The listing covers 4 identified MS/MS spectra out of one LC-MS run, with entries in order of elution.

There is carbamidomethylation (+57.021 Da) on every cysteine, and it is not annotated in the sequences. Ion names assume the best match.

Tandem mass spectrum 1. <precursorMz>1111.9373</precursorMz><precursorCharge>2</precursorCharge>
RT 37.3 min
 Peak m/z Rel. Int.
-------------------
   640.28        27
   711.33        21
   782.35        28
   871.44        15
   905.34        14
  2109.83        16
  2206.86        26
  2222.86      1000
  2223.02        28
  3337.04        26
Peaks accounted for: {"640.28": "y5", "711.33": "y6", "782.35": "y7", "905.34": "b7", "2222.86": "precursor"}
Call: LCVDEQCQCM[+15.9949]TAACAAYR
Confidence: 0.90
Theoretical neutral mass: 2221.8683 Da
Cleavages seen: 4 of 17

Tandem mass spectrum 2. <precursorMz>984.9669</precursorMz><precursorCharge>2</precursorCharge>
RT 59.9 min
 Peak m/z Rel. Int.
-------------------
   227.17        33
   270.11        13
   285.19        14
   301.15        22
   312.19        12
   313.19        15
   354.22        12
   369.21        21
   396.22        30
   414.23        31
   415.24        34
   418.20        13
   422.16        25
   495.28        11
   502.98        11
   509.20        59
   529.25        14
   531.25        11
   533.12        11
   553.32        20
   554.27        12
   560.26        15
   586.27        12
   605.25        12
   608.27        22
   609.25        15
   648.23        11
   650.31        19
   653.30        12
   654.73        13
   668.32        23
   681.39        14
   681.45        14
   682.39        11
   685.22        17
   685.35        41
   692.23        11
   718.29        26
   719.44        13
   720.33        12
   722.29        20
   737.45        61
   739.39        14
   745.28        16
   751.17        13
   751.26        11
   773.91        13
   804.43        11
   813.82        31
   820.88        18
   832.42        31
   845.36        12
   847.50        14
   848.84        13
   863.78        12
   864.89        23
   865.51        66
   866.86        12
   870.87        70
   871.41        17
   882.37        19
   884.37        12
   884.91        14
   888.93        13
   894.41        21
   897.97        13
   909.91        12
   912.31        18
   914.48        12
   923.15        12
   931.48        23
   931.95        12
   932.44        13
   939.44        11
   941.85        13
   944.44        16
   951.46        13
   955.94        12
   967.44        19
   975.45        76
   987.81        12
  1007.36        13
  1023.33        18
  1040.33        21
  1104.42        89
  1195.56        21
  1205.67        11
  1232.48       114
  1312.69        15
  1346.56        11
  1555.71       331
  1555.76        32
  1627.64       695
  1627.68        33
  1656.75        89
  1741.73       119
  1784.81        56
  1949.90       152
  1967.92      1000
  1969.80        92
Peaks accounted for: {"285.19": "a4", "313.19": "b4", "414.23": "b5", "422.16": "y3", "509.20": "y4", "608.27": "y5", "719.44": "b8-H2O", "737.45": "b8", "847.50": "b9-H2O", "865.51": "b9", "1104.42": "y9", "1232.48": "y10", "1555.71": "y13", "1656.75": "y14", "1784.81": "y16"}
Call: AIGATPLIQGEYM[+15.9949]VSCDK
Confidence: 0.90
Theoretical neutral mass: 1967.9333 Da
Cleavages seen: 8 of 17

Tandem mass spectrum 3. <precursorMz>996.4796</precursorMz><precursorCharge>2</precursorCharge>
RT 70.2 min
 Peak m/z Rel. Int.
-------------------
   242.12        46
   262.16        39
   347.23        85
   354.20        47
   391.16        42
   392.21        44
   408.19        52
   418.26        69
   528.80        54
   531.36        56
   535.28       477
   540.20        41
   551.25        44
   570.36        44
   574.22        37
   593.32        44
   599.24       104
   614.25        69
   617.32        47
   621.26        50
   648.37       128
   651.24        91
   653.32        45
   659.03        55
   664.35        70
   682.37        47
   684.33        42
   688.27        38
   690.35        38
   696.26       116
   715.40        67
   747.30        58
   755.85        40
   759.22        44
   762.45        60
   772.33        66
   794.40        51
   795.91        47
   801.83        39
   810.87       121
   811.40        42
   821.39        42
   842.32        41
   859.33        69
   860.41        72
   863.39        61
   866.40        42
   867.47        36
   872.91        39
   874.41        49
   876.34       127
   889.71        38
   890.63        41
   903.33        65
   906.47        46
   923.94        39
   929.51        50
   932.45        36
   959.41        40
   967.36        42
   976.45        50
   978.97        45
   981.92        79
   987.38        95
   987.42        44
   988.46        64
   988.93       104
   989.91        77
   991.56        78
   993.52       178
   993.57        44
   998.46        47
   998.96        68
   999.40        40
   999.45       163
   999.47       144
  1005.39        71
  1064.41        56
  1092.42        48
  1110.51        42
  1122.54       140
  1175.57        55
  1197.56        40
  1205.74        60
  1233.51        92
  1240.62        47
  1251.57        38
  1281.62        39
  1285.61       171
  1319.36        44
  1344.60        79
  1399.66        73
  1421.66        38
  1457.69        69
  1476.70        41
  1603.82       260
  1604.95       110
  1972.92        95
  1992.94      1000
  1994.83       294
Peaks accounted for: {"535.28": "y4", "614.25": "b5", "648.37": "y5", "903.33": "b7", "1344.60": "b11", "1457.69": "b12", "1603.82": "y13"}
Call: ICDPQCEVTQILPQYK
Confidence: 0.90
Theoretical neutral mass: 1990.9492 Da
Cleavages seen: 5 of 15

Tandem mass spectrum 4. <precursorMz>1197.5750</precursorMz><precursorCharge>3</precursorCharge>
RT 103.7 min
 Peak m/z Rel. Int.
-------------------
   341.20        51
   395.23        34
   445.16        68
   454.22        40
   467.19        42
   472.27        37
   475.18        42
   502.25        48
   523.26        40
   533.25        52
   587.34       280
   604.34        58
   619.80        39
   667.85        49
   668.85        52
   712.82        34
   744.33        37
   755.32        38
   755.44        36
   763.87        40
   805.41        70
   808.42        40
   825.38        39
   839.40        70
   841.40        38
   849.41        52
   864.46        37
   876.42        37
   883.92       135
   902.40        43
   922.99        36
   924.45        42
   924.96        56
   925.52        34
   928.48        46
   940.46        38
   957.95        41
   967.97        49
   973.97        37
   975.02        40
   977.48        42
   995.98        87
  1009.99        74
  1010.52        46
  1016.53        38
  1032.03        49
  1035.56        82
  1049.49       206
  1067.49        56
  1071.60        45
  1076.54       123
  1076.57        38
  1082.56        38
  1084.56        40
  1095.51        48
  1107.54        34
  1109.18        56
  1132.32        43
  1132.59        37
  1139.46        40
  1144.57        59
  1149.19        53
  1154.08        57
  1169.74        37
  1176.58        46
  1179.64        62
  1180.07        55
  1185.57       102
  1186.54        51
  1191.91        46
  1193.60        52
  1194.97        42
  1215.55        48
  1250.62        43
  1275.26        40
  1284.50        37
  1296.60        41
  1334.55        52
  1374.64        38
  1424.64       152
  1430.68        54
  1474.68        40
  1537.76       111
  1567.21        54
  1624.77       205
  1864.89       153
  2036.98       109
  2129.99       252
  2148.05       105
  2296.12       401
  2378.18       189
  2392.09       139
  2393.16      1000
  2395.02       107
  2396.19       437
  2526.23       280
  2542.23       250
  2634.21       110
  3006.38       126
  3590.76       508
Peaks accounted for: {"472.27": "y4-H2O", "523.26": "b5", "587.34": "y5", "712.82": "y12(2+)", "805.41": "y7", "839.40": "b17-H2O(2+)", "883.92": "b18(2+)", "924.45": "b19-H2O(2+)", "924.96": "b19-NH3(2+)", "967.97": "b20-H2O(2+)", "1049.49": "y9", "1191.91": "precursor-NH3(3+)", "1424.64": "y12", "1537.76": "y13", "1624.77": "b16", "2036.98": "b21-NH3", "2296.12": "b23", "2378.18": "b24-NH3", "2542.23": "b25"}
Call: VSHQAVLSVDETGTEAAAVSTIEVM[+15.9949]PM[+15.9949]SMPETIK
Confidence: 0.85
Theoretical neutral mass: 3589.7202 Da
Cleavages seen: 9 of 33

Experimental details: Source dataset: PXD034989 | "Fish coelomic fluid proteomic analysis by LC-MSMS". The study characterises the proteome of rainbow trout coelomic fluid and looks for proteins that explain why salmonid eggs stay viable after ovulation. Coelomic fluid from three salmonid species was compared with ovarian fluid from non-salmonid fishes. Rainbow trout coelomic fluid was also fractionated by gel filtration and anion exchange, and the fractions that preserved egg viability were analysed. The proteins underwent trypsin digestion. Instrument | timsTOF Pro.